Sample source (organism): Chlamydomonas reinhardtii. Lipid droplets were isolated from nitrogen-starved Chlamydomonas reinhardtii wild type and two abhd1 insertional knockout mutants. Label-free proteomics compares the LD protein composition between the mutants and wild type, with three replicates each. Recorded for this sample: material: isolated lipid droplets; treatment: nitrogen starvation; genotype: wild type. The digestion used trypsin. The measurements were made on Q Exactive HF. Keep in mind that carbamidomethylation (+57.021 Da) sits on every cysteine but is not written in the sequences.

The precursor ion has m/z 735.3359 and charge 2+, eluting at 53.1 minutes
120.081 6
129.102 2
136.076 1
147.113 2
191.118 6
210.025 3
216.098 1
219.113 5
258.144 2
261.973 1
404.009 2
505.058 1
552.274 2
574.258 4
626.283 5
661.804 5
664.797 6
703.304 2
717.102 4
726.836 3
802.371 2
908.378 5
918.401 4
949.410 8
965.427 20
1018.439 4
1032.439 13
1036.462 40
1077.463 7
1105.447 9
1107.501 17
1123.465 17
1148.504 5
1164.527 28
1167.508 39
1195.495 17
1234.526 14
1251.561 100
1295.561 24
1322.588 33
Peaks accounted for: 120.08 is F immonium, 129.10 is y1-H2O, 136.08 is Y immonium, 147.11 is y1, 191.12 is a2, 216.10 is ASG internal, 219.11 is b2, 258.14 is y2-NH3, 552.27 is y5, 574.26 is y11-NH3++, 626.28 is y12++, 661.80 is y13++, 703.30 is y6, 726.84 is parent-NH3++, 802.37 is y7, 918.40 is b9, 965.43 is y8, 1032.44 is b11, 1036.46 is y9, 1107.50 is y10, 1164.53 is y11, 1167.51 is a12, 1195.50 is b12, 1234.53 is y12-NH3, 1251.56 is y12, 1322.59 is y13
Suggested sequence: FASGAAYVEGGYQK plus a sodium ion in place of a proton (+21.982 Da), site not determined
Estimated confidence: 90%